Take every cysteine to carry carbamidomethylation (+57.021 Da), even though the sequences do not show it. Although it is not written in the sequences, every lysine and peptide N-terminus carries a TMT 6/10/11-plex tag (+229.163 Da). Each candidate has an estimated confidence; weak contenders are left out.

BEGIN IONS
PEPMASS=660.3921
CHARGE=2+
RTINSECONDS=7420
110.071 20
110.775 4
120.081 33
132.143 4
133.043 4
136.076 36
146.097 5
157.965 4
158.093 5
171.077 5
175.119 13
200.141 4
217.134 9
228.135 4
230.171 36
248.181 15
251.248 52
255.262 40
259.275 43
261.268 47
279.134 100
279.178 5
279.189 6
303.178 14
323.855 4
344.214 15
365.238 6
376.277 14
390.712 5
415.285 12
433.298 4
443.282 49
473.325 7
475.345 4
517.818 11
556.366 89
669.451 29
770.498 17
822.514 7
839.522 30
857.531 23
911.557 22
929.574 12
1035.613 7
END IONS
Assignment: NVLITSALPY
Est. probability: 99%
Elemental formula: C59[13C]4H103N12[15N]O17; Theoretical neutral mass: 1318.7699 Da; Mass error: -0.2 ppm; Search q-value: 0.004; Protein match: Methionine--tRNA ligase, cytoplasmic (Mars1, Q68FL6); Position in protein: 267-276; Organism: Mus musculus; Precursor neutral mass: 1318.770 Da; Termini: one end was not made by the enzyme
Identified fragments:
- imm. Y, 136.076
- tag ion, 230.171
- y2+, 279.134
- b1+, 344.214
- a2+, 415.285
- b2+, 443.282
- b3+, 556.366
- b4+, 669.451
- b5+, 770.498
- b6-H2O+, 839.522
- b6+, 857.531

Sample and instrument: Sample: Mus musculus. Sample conditions: material: small intestinal organoids. Cleaved with trypsin. The instrument used was Orbitrap Exploris 480.